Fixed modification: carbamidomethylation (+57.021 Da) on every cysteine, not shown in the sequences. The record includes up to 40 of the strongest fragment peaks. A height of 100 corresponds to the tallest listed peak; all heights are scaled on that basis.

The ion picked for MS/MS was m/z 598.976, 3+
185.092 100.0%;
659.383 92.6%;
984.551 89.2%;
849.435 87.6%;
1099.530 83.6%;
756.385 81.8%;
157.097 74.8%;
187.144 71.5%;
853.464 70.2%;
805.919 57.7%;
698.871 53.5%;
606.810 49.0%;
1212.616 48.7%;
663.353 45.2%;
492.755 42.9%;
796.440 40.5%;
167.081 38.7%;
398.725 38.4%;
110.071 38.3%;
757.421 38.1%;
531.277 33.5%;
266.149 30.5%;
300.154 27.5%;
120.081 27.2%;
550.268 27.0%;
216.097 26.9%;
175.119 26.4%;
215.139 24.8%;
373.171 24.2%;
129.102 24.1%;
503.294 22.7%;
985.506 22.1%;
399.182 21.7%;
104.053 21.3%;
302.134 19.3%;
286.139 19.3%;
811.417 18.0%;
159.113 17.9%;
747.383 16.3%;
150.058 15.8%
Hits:
* PSVDALLDMGHGVNLTR - 0.99
Mods: none
Calculated mass: 1793.9094 Da
Intensity explained: 81%
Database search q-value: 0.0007
Order not fixed by the main ion series: G12-V13, N14-T16
Peaks accounted for: {"M immonium": 104.053, "H immonium": 110.071, "a2": 157.097, "b2-H2O": 167.081, "y1": 175.119, "b2": 185.092, "internal LT-CO": 187.144, "internal LT": 215.139, "b3-H2O": 266.149, "internal VDA": 286.139, "internal DAL": 300.154, "internal SVD": 302.134, "internal SVDA": 373.171, "y7²⁺": 398.725, "y9²⁺": 492.755, "y4": 503.294, "y10²⁺": 550.268, "y11²⁺": 606.810, "y6": 659.383, "y12²⁺": 663.353, "y13²⁺": 698.871, "y14-H2O²⁺": 747.383, "y14²⁺": 756.385, "y7": 796.440, "y15²⁺": 805.919, "b8": 811.417, "y16²⁺": 849.435, "y8": 853.464, "y10": 1099.530, "y11": 1212.616}

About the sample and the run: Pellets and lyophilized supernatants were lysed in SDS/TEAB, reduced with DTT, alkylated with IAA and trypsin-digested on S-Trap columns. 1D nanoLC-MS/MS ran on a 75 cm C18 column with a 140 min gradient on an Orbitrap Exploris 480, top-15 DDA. The enzyme used for digestion was trypsin. Tandem mass spectra were obtained on Orbitrap Exploris 480 by means of HCD fragmentation.